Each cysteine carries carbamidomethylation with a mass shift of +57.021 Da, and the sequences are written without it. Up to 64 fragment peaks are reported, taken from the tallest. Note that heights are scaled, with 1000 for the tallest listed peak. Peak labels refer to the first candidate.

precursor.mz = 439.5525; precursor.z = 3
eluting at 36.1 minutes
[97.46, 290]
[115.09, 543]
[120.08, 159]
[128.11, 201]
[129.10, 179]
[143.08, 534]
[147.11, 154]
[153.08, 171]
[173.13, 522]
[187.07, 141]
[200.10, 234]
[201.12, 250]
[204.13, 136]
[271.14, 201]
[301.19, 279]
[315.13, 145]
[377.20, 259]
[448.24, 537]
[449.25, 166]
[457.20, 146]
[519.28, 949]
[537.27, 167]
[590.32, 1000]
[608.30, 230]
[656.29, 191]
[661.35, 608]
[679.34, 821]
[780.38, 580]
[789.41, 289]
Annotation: 115.09 = int. AA-CO; 129.10 = y1-H2O; 143.08 = int. AA; 147.11 = y1; 187.07 = int. DA; 200.10 = b2; 271.14 = int. AAAG; 315.13 = b3; 377.20 = y3; 448.24 = y4; 457.20 = b5; 519.28 = y5; 590.32 = y6; 656.29 = b8; 661.35 = y7; 789.41 = y9
Putative peptide: AQDAAAGAAAAATEK 99%
Mods: none
Error: -0.9 ppm
Matched intensity: 61%
Backbone bonds with an ion: 10 of 14
Source protein: ADP-ribosylglycohydrolase (CHLRE_11g477950v5, A0A2K3D8I0)
Observed mass: 1315.636 Da
Order not fixed by the main ion series: A1-Q2, G7-A8, T13-E14

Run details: Organism: Chlamydomonas reinhardtii. Sample conditions: material: soluble secretome of mating gametes; extract: SDS-PAGE gel slice, tryptic digest. Proteins were digested with trypsin. Spectrometer: Orbitrap Fusion.